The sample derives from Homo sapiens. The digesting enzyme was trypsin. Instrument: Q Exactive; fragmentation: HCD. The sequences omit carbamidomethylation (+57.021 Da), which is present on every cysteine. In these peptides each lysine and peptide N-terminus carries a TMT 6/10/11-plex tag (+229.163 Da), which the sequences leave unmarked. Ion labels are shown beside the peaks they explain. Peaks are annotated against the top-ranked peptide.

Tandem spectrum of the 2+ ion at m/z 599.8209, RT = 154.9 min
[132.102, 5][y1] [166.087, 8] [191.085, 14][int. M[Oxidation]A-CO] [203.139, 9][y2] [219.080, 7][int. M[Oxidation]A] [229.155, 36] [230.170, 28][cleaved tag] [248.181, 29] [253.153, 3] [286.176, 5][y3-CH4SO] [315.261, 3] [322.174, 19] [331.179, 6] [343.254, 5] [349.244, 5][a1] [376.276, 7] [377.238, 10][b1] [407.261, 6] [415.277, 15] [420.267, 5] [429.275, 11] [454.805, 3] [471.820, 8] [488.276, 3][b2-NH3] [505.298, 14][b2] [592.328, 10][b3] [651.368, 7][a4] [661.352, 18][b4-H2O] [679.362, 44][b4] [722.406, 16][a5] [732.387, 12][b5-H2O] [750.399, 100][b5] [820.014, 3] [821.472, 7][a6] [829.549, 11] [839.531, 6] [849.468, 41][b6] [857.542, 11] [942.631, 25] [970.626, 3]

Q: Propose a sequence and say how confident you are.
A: FQSSAVM[Oxidation]AL (confidence 0.99)

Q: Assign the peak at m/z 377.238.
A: The signal at m/z 377.238 is annotated b1: the first residue (F), charge 1+.

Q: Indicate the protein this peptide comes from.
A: Histone H3.1 (H3C1, P68431), residues 85 to 93 (shared; other genes: 3).